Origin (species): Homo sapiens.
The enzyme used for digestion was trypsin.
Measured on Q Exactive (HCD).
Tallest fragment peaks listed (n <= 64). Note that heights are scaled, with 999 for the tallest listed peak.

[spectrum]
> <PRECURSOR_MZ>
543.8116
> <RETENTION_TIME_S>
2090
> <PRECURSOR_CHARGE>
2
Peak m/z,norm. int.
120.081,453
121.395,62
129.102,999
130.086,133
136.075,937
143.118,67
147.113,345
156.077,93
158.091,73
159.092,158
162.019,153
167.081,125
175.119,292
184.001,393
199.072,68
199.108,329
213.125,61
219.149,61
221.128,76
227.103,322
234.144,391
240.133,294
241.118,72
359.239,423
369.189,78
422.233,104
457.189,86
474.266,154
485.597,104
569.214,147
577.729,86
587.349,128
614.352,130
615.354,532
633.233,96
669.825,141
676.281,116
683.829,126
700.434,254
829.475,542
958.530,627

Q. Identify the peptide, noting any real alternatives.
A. KEELIDAIR
Est. probability: 85%
Next best: KEEIIDAIR, 15%
These differ only by I and L, which have the same mass.

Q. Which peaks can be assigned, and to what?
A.
- y1-NH3, 158.091
- y1, 175.119
- b2-H2O, 240.133
- b2-NH3, 241.118
- y3, 359.239
- y4, 474.266
- y5, 587.349
- y6, 700.434
- y7, 829.475

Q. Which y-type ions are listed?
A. y1, y3, y4, y5, y6 and y7.